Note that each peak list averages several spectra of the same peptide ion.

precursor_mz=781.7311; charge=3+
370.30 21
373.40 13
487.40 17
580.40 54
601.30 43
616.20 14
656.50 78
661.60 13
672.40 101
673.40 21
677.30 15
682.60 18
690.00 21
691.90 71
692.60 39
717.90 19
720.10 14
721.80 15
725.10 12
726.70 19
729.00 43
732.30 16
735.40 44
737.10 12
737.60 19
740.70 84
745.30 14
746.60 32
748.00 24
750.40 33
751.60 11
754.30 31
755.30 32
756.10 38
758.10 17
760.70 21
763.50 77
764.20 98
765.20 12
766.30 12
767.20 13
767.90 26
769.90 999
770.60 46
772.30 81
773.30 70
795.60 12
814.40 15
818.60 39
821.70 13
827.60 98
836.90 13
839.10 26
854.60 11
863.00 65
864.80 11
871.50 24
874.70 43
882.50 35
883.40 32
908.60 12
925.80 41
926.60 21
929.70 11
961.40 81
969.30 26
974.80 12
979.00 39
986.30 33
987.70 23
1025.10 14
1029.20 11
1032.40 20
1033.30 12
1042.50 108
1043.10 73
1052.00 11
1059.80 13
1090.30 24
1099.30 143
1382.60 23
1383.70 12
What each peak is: y5 (601.30), y6 (672.40), y9 (961.40), y10 (1032.40), y16++ (839.10), y17++ (882.50), y19++ (987.70), b3 (370.30), b5 (580.40), b7 (754.30), b12++ (656.50), b13 (1382.60), b13++ (691.90), b14++ (735.40), b21++ (1099.30), b16-H2O++ (827.60), b17-H2O++ (863.00), b20++ or y20-H2O++ (1042.50), y6 M+1 (673.40), y10 M+1 (1033.30), b13 M+1 (1383.70)
Call: LQQPISSENDQAASTTANNLLK (0.99)
Modified residues: none
Formula: C97H163N29O38
Monoisotopic mass: 2342.1714 Da
Bonds covered: 10 of 21
From protein: Transcription factor atf1 (atf1, P52890)
Residues: 291-312
Order not shown by the fragments: L1-Q3, P4-I5, E8-A12, N18-L21

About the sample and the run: The sample was taken from Schizosaccharomyces pombe. The fragmentation method was CID. Fragment tolerance: 0.5 m/z.